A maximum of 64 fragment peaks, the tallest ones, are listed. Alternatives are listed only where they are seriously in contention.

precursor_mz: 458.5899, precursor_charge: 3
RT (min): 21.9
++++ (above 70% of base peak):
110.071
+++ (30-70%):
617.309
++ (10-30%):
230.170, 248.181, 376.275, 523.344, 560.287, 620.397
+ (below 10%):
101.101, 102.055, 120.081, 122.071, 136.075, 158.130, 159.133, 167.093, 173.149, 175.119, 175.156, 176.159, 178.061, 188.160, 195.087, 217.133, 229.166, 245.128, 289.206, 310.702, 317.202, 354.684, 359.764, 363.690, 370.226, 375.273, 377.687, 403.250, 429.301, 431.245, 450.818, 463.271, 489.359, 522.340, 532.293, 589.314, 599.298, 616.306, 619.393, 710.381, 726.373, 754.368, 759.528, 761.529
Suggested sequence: (tmt)-SNEGHPFK(tmt) - secure, 99%
Monoisotopic mass: 1372.7505 Da; Share of listed intensity explained: 82%; Bond coverage: 7 of 7; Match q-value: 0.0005; Protein match: Reticulon (rtn3, I3J7G1); Location: 109-116; Organism: Oreochromis niloticus; Order not shown by the fragments: none
Marked peaks: 376.28 -> y1 +K(tmt), 523.34 -> y2 +F, 620.40 -> y3 +P, 310.70 -> y3^2+, 317.20 -> b1 +(tmt)-S, 431.25 -> b2 +N, 560.29 -> b3 +E, 617.31 -> b4 +G, 754.37 -> b5 +H, 377.69 -> b5^2+, 599.30 -> b4-18, 289.21 -> a1, 403.25 -> a2, 532.29 -> a3, 589.31 -> a4, 726.37 -> a5, 167.09 -> internal GH-28, 195.09 -> internal GH, 217.13 -> internal PF-28, 245.13 -> internal PF, 102.06 -> Imm-E, 110.07 -> Imm-H, 120.08 -> Imm-F, 230.17 -> whole tag

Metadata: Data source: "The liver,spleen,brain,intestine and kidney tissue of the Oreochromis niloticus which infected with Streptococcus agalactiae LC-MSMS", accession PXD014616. Species sampled: Oreochromis niloticus niloticus. Recorded for this sample: fraction: 10. Digestion: trypsin. Instrument and fragmentation method: Q Exactive, HCD.